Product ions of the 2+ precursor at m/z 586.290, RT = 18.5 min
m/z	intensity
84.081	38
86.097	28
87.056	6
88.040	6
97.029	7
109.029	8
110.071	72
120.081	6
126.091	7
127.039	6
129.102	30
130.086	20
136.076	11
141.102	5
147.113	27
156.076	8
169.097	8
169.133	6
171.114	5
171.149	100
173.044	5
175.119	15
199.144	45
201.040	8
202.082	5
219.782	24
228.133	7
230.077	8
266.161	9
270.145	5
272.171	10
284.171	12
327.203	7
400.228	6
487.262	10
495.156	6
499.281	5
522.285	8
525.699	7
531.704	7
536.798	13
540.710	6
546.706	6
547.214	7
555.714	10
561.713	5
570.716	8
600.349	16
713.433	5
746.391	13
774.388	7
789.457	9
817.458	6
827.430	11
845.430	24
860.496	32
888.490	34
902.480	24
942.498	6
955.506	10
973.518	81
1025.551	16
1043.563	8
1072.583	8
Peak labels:
175.119: y1 +R
272.171: y2 +P
400.228: y3 +Q
600.349: y5 +SI
713.433: y6 +L
942.498: y8 +DN
230.077: b2 +ND
87.056: a1
202.082: a2
86.097: imm. L/I
88.040: imm. D
Sequence: NDDNLSIQPR, 0.90
PTMs: none; Chemical formula: C47H78N16O19; Explained intensity: 11%; Bond coverage: 6 of 9; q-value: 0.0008; Protein: Ras-related protein Rab-11A (PF3D7_1320600, Q76NM4); Position in protein: 185-194

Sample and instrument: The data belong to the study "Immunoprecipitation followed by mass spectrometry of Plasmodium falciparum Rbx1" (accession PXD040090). Sample organism: Plasmodium falciparum 3D7. The sample: treatment: Myc-Trap immunoprecipitation; extract: anti-Myc immunoprecipitate eluate. Cleavage enzyme: trypsin. How were the spectra acquired? On Q Exactive HF, using HCD.